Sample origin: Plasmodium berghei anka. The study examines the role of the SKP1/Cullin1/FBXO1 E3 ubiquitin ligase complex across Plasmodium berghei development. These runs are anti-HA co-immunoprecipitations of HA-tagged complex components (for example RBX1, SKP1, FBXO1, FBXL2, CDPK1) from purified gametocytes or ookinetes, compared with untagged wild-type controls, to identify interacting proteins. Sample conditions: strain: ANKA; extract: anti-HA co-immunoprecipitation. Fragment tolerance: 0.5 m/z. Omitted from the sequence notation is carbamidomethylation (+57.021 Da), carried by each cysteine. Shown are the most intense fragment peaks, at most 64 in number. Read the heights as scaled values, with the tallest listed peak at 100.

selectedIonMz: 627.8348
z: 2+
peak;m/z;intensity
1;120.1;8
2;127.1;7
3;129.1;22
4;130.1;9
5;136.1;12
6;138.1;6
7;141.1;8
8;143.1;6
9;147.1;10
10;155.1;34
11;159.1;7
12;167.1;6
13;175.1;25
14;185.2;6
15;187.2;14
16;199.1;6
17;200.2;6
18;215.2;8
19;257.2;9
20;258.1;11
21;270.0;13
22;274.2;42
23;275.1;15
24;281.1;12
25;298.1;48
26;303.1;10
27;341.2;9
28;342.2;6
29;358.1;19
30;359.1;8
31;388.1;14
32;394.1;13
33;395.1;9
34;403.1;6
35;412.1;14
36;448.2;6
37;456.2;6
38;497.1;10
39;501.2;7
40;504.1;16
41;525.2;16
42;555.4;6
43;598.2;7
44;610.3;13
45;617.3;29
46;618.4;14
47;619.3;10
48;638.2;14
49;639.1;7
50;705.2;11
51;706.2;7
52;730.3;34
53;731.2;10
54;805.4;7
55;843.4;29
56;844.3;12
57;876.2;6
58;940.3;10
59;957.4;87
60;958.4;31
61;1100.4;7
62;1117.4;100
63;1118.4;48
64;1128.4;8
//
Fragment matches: [(1117.4, "y9"), (957.4, "y8"), (1118.4, "y9 13C"), (298.1, "b2"), (274.2, "y2"), (730.3, "y6"), (958.4, "y8 13C"), (617.3, "y5"), (843.4, "y7"), (175.1, "y1"), (504.1, "y4"), (525.2, "b4"), (412.1, "b3"), (638.2, "b5"), (618.4, "y5 13C"), (394.1, "b3-H2O"), (270.0, "a2"), (844.3, "y7 13C"), (497.1, "a4"), (731.2, "y6 13C"), (1100.4, "y9-NH3"), (639.1, "b5 13C"), (403.1, "y3")]
Top candidate: HCNLLLTEVR
Match confidence: almost certain
PTMs: only the fixed ones
Calculated monoisotopic mass: 1253.6550 Da
Precursor neutral mass: 1253.655 Da
Order not shown by the fragments: none